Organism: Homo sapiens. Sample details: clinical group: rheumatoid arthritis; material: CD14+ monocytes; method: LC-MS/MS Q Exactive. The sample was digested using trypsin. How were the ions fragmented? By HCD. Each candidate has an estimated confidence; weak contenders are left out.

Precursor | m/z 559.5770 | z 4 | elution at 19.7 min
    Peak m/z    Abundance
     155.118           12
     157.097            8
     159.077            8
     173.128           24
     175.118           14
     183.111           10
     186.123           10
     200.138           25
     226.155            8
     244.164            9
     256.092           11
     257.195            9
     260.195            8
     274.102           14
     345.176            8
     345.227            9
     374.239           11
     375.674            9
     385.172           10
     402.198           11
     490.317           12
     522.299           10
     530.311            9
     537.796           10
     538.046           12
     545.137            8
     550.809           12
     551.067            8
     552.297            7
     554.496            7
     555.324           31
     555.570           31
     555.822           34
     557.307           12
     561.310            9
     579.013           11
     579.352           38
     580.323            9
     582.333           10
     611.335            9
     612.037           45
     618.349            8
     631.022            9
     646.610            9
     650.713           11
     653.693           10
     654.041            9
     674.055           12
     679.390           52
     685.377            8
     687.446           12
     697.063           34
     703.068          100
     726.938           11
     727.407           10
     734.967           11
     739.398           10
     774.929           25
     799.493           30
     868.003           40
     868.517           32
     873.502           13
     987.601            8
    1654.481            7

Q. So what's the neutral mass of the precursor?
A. By the relation M = (m/z − 1.00728) × 4, M is 2234.279 Da.

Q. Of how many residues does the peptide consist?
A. Residues: 20.

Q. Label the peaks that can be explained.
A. 260.20 (y2 +IK); 374.24 (y3 +N); 687.45 (y6 +KGK); 873.50 (y8 +GE); 734.97 (y13++); 490.32 (y13+++); 799.49 (y14++ +E); 868.00 (y15++ +H); 579.01 (y15+++); 612.04 (y16+++ +V); 679.39 (y18+++ +SD); 703.07 (y19+++ +A); 200.14 (b2 +KA); 402.20 (b4 +SD); 774.93 (b14++); 697.06 (b19+++); 183.11 (b2-NH3); 385.17 (b4-NH3); 375.67 (b7-NH3++); 555.32 (prec-NH3++++); 159.08 (internal-AS); 186.12 (internal-KG); 256.09 (internal-ASD-H2O); 274.10 (internal-ASD); 555.57 (prec-NH3++++ M+1); 555.82 (prec-NH3++++ M+2)

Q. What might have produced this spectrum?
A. KASDVHEVRKVLGEKGKNIK 0.99